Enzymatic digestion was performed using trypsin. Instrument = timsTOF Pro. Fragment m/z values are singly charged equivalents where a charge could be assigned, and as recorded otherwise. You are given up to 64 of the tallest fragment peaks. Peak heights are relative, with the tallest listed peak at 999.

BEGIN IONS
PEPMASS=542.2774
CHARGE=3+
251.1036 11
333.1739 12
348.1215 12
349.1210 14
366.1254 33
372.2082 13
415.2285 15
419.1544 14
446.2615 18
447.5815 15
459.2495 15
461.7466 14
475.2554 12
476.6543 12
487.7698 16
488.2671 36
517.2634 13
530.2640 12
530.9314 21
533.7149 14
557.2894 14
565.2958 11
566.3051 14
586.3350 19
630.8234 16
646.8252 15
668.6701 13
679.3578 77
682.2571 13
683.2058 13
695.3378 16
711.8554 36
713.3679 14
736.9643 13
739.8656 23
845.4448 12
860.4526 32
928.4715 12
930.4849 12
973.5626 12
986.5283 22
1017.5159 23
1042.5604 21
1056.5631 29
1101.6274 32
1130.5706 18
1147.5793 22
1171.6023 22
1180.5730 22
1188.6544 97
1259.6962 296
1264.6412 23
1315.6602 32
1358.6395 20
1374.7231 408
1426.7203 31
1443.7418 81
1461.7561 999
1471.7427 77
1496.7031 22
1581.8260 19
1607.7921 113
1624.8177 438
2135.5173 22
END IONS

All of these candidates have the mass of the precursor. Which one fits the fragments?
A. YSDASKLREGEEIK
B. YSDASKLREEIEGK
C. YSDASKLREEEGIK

Candidate B, YSDASKLREEIEGK.

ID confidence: firm, 99%
Fragment ions: y3 = 333.1739 | y4 = 446.2615 | y7 = 860.4526 | y9 = 1101.6274 | y10 = 1188.6544 | y11 = 1259.6962 | y12 = 1374.7231 | y13 = 1461.7561 | b2 = 251.1036 | b3 = 366.1254 | b11(2+) = 646.8252 | b13(2+) = 739.8656 | y5-H2O = 557.2894 | y12-NH3(2+) = 679.3578 | y13-H2O = 1443.7418 | b3-H2O = 348.1215 | b4-H2O = 419.1544 | p = 1624.8177